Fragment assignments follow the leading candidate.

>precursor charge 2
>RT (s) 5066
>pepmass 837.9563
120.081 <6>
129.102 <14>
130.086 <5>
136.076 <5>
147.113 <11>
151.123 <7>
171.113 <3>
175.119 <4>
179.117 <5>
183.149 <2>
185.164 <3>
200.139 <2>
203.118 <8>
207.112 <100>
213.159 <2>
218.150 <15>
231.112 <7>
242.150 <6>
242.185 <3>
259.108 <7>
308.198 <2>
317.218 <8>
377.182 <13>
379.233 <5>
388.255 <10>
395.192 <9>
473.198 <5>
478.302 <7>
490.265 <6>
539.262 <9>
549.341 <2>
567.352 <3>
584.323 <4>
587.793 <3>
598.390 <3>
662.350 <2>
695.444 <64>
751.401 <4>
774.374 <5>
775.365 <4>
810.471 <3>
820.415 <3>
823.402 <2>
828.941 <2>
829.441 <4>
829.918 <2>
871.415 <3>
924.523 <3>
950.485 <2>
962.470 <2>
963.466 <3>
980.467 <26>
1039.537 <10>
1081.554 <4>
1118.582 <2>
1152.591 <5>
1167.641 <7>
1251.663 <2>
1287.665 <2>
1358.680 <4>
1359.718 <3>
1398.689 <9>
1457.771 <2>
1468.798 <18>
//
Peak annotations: nothing assigned
Hits: no peptide assigned
Precursor neutral mass: 1673.898 Da

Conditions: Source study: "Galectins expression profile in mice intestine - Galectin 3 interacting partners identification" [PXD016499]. Biological source: Mus musculus. Conditions of this sample: strain: C57BL/6; material: jejunum enterocytes. Proteolytic enzyme: trypsin. MS2 fragmentation method: HCD.